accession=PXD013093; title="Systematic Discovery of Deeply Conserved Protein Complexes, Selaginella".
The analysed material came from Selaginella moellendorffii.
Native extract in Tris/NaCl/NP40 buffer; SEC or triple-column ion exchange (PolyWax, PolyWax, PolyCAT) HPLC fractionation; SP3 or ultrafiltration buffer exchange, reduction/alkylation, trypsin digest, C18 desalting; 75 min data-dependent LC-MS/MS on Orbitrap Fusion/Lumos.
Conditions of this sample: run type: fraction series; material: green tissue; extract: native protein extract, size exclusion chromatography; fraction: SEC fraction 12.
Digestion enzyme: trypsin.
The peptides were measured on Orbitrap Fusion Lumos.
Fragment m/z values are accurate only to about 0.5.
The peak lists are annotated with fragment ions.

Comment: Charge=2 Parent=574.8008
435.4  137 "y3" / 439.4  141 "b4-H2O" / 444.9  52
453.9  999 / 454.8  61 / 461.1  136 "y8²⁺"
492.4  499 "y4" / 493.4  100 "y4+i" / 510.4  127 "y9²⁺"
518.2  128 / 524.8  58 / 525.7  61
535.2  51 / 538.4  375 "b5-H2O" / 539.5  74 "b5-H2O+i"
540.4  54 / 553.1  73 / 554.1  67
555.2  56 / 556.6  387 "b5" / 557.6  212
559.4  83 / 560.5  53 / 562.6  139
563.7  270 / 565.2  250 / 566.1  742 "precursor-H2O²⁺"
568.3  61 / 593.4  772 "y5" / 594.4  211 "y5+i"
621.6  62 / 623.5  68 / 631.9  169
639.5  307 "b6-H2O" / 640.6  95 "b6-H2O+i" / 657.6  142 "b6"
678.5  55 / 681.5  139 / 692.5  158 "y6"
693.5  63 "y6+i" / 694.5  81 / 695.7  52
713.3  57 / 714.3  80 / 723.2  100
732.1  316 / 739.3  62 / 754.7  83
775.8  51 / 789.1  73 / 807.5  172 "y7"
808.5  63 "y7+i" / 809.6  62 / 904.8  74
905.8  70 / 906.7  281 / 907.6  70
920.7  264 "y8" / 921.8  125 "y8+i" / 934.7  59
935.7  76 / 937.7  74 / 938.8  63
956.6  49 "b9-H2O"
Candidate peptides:
- EVLDVTGPYR (very strong)
Bonds covered: 7 of 9 | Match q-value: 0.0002 | Observed mass: 1147.587 Da